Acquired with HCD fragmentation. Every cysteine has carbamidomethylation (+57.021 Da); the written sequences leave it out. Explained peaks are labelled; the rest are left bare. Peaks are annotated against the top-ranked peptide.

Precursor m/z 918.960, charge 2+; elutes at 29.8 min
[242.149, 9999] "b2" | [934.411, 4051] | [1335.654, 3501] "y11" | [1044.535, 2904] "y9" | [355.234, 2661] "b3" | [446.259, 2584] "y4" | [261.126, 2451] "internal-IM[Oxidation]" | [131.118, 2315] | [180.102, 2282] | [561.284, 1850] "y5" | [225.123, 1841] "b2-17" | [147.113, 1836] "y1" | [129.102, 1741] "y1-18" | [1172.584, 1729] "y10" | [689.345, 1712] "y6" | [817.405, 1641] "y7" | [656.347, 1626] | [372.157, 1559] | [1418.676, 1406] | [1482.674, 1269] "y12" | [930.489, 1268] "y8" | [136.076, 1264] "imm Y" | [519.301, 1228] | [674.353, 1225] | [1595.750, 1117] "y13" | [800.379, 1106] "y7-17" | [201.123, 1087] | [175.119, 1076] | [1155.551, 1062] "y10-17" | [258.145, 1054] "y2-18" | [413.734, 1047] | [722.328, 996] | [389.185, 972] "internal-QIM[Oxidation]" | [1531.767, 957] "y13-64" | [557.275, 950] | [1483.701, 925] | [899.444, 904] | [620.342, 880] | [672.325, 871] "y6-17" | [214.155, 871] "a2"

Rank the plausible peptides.
IQIM[Oxidation]YQNLQQDGLEK
Match confidence: confident
Other contenders: nothing close

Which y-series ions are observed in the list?
y1, y4, y5, y6, y7, y8, y9, y10, y11, y12 and y13.

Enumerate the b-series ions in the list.
b2 and b3.

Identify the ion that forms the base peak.
For m/z 242.149, the assignment is b2: the first 2 residues (IQ), charge 1+.

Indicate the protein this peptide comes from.
Carboxypeptidase Q (CPQ, Q9Y646), residues 88 to 102.